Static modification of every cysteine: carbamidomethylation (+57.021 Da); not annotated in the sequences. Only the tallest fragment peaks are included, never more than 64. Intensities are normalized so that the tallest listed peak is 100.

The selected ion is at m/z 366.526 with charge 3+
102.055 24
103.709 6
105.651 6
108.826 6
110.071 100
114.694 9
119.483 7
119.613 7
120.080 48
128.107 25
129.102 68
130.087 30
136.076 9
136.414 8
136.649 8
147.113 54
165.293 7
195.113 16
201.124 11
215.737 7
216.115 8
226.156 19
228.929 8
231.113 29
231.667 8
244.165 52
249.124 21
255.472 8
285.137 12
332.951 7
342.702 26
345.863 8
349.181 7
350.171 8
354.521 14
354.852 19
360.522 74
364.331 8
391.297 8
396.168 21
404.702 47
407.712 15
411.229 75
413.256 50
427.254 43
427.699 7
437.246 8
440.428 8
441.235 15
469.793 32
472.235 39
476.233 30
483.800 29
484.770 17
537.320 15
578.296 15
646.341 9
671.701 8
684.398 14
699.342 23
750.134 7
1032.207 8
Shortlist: {"EFHFRHPK": 0.99}
PTMs: none
Molecular formula: C52H72N16O11
Theoretical neutral mass: 1096.5566 Da
Protein match: BCL2/adenovirus E1B 19 kDa protein-interacting protein 3-like (BNIP3L, O60238)
Protein positions: 155-162
Species: Homo sapiens
Order not shown by the fragments: R5-H6
Peak labels:
102.055 24 a1
103.709 6 ?
105.651 6 ?
108.826 6 ?
110.071 100 immonium H
114.694 9 ?
119.483 7 ?
119.613 7 ?
120.080 48 immonium F
128.107 25 ?
129.102 68 y1-H2O
130.087 30 y1-NH3
136.076 9 ?
136.414 8 ?
136.649 8 ?
147.113 54 y1
165.293 7 ?
195.113 16 ?
201.124 11 ?
215.737 7 ?
216.115 8 ?
226.156 19 y2-H2O
228.929 8 ?
231.113 29 ?
231.667 8 ?
244.165 52 y2
249.124 21 a2
255.472 8 ?
285.137 12 internal-FH
332.951 7 ?
342.702 26 y5++
345.863 8 ?
349.181 7 ?
350.171 8 b5-H2O++
354.521 14 ?
354.852 19 ?
360.522 74 precursor-H2O+++
364.331 8 ?
391.297 8 ?
396.168 21 b3-H2O
404.702 47 ?
407.712 15 ?
411.229 75 y6++
413.256 50 ?
427.254 43 ?
427.699 7 b6++
437.246 8 ?
440.428 8 ?
441.235 15 internal-HFR
469.793 32 ?
472.235 39 ?
476.233 30 b7++
483.800 29 ?
484.770 17 y7++
537.320 15 y4
578.296 15 internal-HFRH
646.341 9 ?
671.701 8 ?
684.398 14 y5
699.342 23 b5-H2O
750.134 7 ?
1032.207 8 ?

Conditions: Sample source (organism): Homo sapiens. The peptides come from proteins digested with trypsin. Ions fragmented via HCD.